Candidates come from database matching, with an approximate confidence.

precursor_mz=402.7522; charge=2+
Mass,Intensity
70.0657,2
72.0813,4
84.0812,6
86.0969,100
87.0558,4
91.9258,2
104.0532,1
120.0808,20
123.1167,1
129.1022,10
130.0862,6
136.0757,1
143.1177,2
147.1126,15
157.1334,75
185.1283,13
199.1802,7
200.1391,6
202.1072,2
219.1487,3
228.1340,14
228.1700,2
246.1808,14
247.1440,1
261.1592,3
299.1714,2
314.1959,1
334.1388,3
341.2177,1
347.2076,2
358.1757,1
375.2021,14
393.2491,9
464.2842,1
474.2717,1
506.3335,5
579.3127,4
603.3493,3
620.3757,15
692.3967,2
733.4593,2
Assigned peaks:
| m/z | ion |
|---|---|
| 72.08 | immonium V |
| 84.08 | immonium K-NH3 |
| 86.10 | immonium L/I |
| 87.06 | immonium N |
| 120.08 | immonium F |
| 129.10 | y1-H2O |
| 130.09 | y1-NH3 |
| 147.11 | y1 |
| 157.13 | a2 |
| 185.13 | b2 |
| 200.14 | internal-LN-CO |
| 219.15 | internal-FV-CO |
| 228.13 | internal-LN |
| 228.17 | y2-H2O |
| 246.18 | y2 |
| 247.14 | internal-FV |
| 261.16 | internal-LF |
| 299.17 | b3 |
| 341.22 | internal-LNL |
| 375.20 | internal-NLF |
| 393.25 | y3 |
| 474.27 | internal-NLFV |
| 506.33 | y4 |
| 603.35 | y5-NH3 |
| 620.38 | y5 |
| 733.46 | y6 |
Putative peptide: ALNLFVK (highly likely, 95%)
PTMs: none
Calculated monoisotopic mass: 803.4905 Da
Matched intensity: 91%
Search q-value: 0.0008
Measured neutral mass: 803.490 Da

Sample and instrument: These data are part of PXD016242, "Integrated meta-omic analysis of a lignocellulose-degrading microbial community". The sample: organism: SEM1b microbial consortium (Ruminiclostridium thermocellum, Coprothermobacter proteolyticus, Methanothermobacter thermautotrophicus and others); material: cells from culture; medium: spruce cellulose medium; time: 13 h. Digestion enzyme: trypsin. Tandem mass spectra were obtained on Q Exactive by means of HCD fragmentation.